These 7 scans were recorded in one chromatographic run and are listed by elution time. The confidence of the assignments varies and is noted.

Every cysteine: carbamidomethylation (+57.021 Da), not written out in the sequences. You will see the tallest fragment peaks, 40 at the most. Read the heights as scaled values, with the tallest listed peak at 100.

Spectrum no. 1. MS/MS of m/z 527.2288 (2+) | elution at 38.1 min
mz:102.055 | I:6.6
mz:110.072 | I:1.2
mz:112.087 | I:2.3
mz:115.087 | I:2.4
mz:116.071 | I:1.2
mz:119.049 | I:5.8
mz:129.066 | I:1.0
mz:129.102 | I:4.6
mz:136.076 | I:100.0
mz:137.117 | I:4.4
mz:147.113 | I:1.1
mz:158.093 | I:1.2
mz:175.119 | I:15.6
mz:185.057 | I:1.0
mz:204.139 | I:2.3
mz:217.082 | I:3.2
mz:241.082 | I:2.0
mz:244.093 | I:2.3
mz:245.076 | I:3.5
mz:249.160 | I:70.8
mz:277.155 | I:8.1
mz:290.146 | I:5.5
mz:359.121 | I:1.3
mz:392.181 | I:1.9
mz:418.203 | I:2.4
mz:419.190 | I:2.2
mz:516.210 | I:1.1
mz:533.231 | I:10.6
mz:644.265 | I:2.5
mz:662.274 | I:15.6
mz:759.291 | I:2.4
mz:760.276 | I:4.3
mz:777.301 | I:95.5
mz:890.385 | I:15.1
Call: YIDENQ[+0.9840]DR (0.55); or YIDEN[+0.9840]QDR (0.45)
Peak identities for the first candidate: 175.119 = y1, 290.146 = y2, 419.190 = y3, 533.231 = y4, 662.274 = y5, 777.301 = y6, 890.385 = y7, 277.155 = b2, 392.181 = b3, 158.093 = y1-17, 516.210 = y4-17, 644.265 = y5-18, 759.291 = y6-18, 760.276 = y6-17, 249.160 = a2, 217.082 = int(DE-28), 244.093 = int(EN), 245.076 = int(DE), 359.121 = int(DEN), 102.055 = E immonium, 112.087 = R-17 immonium, 136.076 = Y immonium

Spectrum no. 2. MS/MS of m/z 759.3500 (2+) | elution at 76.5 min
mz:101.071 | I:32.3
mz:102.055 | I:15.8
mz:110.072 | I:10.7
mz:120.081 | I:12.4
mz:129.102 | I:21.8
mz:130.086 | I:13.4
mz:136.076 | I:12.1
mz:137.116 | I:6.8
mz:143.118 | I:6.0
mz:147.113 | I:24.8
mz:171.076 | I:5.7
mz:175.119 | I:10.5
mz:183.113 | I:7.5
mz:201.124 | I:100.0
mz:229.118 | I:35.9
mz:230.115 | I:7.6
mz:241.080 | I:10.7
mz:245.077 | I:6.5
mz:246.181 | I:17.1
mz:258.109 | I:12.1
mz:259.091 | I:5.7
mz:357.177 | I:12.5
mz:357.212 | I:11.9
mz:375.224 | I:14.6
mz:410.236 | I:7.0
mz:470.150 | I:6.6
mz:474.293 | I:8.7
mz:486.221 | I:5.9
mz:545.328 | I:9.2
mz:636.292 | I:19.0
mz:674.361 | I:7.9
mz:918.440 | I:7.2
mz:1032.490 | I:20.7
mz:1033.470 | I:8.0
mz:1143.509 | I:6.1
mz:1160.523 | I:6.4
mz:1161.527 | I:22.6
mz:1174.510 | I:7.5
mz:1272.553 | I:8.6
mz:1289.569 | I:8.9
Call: DIQENDEEAVQ[+0.9840]VK (0.99)
Formula: C62H100N16O28 | Cleavages seen: 9 of 12
Peak identities: 147.113 = y1, 246.181 = y2, 375.224 = y3, 474.293 = y4, 545.328 = y5, 918.440 = y8, 1032.490 = y9, 1161.527 = y10, 229.118 = b2, 357.177 = b3, 486.221 = b4, 129.102 = y1-18, 130.086 = y1-17, 357.212 = y3-18, 1143.509 = y10-18, 1272.553 = y11-17, 636.292 = y11-18^2, 201.124 = a2, 230.115 = int(QE-28), 241.080 = int(EE-18), 245.077 = int(DE), 258.109 = int(QE), 259.091 = int(EE), 101.071 = Q immonium, 102.055 = E immonium

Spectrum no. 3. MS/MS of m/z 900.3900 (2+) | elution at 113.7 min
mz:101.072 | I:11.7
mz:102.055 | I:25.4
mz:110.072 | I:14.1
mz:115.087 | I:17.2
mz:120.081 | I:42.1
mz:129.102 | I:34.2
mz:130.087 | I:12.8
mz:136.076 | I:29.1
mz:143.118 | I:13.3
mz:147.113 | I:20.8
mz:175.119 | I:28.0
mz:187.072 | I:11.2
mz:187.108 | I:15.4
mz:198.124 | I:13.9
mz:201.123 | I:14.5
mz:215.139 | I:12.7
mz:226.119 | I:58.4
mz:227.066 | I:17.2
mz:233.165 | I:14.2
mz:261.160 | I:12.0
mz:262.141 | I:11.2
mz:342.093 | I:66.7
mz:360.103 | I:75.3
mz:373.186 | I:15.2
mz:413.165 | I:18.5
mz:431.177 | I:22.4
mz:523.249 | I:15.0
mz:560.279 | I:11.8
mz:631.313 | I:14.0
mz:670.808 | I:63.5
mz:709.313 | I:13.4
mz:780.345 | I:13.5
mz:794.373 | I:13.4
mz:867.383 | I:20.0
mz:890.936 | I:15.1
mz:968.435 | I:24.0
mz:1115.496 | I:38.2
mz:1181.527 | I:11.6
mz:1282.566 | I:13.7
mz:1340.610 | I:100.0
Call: EDDVPQFTSAGENFDK via the M+1 peak (0.90)
Formula: C77H111N19O31 | Cleavages seen: 10 of 15
Peak identities: 147.113 = y1, 262.141 = y2, 523.249 = y4, 709.313 = y6, 780.345 = y7, 867.383 = y8, 968.435 = y9, 1115.496 = y10, 1340.610 = y12, 670.808 = y12^2, 360.103 = b3, 129.102 = y1-18, 130.087 = y1-17, 227.066 = b2-18, 342.093 = b3-18, 102.055 = a1, 187.072 = int(GE), 198.124 = int(PQ-28), 226.119 = int(PQ), 373.186 = int(PQF), 101.072 = Q immonium, 120.081 = F immonium

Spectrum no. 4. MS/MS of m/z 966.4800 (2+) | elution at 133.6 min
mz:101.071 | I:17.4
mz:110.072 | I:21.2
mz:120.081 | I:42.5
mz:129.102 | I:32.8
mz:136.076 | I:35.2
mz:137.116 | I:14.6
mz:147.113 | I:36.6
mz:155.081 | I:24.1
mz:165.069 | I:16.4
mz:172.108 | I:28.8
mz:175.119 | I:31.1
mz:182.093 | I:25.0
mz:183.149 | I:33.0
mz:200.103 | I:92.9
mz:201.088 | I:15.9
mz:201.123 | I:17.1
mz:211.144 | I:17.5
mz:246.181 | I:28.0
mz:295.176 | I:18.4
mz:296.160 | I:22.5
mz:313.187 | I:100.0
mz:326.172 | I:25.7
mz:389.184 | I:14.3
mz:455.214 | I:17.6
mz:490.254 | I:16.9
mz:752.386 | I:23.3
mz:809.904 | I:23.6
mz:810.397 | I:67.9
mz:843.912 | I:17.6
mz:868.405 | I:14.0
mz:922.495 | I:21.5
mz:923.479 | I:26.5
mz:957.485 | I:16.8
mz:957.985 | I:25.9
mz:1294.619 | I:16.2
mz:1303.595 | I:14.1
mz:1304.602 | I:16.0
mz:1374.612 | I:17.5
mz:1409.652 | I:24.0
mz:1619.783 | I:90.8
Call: QAIPLDENEGIYVQ[+0.9840]DVK (0.99)
Formula: C85H134N20O31 | Cleavages seen: 9 of 16
Peak identities: 147.113 = y1, 246.181 = y2, 490.254 = y4, 752.386 = y6, 922.495 = y8, 1294.619 = y11, 1409.652 = y12, 1619.783 = y14, 810.397 = y14^2, 200.103 = b2, 313.187 = b3, 129.102 = y1-18, 182.093 = b2-18, 295.176 = b3-18, 296.160 = b3-17, 101.071 = a1, 172.108 = a2, 957.485 = parent-18^2, 957.985 = parent-17^2, 183.149 = int(IP-28), 211.144 = int(IP), 326.172 = int(PLD), 455.214 = int(PLDE), 136.076 = Y immonium

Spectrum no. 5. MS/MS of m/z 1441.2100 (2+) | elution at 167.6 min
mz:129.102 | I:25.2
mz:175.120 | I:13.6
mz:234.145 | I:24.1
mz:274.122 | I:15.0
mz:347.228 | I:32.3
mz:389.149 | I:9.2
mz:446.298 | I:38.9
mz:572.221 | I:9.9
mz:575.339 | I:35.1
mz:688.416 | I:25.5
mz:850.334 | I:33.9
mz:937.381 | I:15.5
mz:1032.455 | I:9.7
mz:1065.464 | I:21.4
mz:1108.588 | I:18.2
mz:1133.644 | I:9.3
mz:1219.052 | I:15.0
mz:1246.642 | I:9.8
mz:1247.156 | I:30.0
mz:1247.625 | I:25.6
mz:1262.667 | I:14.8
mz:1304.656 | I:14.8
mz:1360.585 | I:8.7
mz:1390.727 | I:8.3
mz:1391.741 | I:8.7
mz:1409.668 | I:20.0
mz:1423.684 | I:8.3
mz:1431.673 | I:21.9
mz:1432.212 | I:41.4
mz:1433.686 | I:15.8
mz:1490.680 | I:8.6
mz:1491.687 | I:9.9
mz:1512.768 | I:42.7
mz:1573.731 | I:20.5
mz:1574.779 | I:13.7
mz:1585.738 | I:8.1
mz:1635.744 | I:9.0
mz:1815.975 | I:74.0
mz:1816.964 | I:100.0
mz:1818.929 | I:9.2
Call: ICDFENASKPQ[+0.9840]SIQESTGSIIEVLSK (0.50); or ICDFENASKPQSIQESTGSIIEVLSK via the M+1 peak (0.30); or ICDFENASKPQSIQ[+0.9840]ESTGSIIEVLSK (0.15)
Peak identities for the first candidate: 234.145 = y2, 347.228 = y3, 446.298 = y4, 575.339 = y5, 688.416 = y6, 1133.644 = y11, 1262.667 = y12, 1390.727 = y13, 1816.964 = y17, 1247.156 = y23^2, 1304.656 = y24^2, 274.122 = b2, 389.149 = b3, 850.334 = b7, 937.381 = b8, 1065.464 = b9, 1491.687 = b13, 129.102 = y1-18, 1360.585 = b12-18, 1032.455 = b19-17^2, 1432.212 = parent-18^2, 1391.741 = y13 isotope

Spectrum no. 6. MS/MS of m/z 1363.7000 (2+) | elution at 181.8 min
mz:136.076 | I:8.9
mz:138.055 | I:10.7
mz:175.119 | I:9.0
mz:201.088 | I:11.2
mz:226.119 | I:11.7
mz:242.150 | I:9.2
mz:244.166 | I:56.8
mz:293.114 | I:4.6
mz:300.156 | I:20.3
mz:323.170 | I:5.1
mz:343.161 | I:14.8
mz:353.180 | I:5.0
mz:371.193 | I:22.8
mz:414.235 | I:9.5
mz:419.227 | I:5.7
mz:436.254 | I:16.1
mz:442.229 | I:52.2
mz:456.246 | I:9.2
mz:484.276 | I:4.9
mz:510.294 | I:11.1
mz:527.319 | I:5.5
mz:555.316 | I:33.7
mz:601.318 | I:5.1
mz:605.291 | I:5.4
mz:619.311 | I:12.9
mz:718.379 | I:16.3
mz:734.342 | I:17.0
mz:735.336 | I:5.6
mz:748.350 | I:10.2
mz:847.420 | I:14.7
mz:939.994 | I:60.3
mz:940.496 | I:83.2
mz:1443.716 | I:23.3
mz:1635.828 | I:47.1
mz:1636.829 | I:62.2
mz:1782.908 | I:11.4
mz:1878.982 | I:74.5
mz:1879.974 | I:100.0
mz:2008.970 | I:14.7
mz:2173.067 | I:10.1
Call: AEVAAIYEPPQIGTQNSLELLEDPK via the M+1 peak (0.85)
Formula: C121H193N29O42 | Cleavages seen: 9 of 24
Peak identities: 244.166 = y2, 601.318 = y5, 1878.982 = y17, 939.994 = y17^2, 201.088 = b2, 300.156 = b3, 371.193 = b4, 442.229 = b5, 555.316 = b6, 718.379 = b7, 847.420 = b8, 353.180 = b4-18, 414.235 = a5, 527.319 = a6, 226.119 = int(PQ), 242.150 = int(QI), 293.114 = int(YE), 323.170 = int(PPQ), 419.227 = int(AAIY), 436.254 = int(PPQI), 136.076 = Y immonium, 940.496 = y17^2 isotope, 1879.974 = y17 isotope

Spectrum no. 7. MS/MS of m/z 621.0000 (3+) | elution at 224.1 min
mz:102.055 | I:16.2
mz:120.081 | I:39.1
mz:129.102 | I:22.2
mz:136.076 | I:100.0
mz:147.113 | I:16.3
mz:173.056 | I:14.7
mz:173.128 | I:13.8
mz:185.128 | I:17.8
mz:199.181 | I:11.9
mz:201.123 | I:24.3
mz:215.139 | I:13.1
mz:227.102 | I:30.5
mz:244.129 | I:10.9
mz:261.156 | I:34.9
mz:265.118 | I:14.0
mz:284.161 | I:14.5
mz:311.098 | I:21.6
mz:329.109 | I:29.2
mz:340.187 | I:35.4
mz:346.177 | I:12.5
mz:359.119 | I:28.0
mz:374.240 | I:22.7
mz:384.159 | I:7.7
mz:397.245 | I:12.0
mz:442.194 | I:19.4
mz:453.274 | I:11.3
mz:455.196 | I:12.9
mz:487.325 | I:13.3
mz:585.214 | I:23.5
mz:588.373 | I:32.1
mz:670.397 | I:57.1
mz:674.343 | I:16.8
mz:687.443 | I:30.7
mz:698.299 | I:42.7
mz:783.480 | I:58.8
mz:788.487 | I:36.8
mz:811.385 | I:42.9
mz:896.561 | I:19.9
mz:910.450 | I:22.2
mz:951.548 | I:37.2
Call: N[+0.9840]GADPELLVYTVTLINK (0.99)
Formula: C84H137N19O28 | Cleavages seen: 13 of 16
Peak identities: 147.113 = y1, 261.156 = y2, 374.240 = y3, 487.325 = y4, 588.373 = y5, 687.443 = y6, 788.487 = y7, 951.548 = y8, 173.056 = b2, 359.119 = b4, 585.214 = b6, 698.299 = b7, 811.385 = b8, 910.450 = b9, 129.102 = y1-18, 244.129 = y2-17, 173.128 = int(TV-28), 201.123 = int(TV), 215.139 = int(TL), 227.102 = int(PE), 265.118 = int(YT), 340.187 = int(PEL), 453.274 = int(PELL), 102.055 = E immonium, 136.076 = Y immonium

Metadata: This one is from Homo sapiens. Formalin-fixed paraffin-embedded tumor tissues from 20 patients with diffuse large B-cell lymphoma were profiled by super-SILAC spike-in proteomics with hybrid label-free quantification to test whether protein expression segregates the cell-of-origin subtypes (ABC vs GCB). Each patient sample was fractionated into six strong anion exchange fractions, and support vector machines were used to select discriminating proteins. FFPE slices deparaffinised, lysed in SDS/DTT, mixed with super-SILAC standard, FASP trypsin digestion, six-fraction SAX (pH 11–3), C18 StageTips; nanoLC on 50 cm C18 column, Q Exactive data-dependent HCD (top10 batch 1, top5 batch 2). The sample: material: formalin-fixed paraffin-embedded tumor tissue; clinical group: diffuse large B-cell lymphoma; mixed: patient tumor and super-SILAC cell line standard; extract: tryptic peptides, strong anion exchange fractionation. Digestion enzyme: trypsin. Ions fragmented via HCD.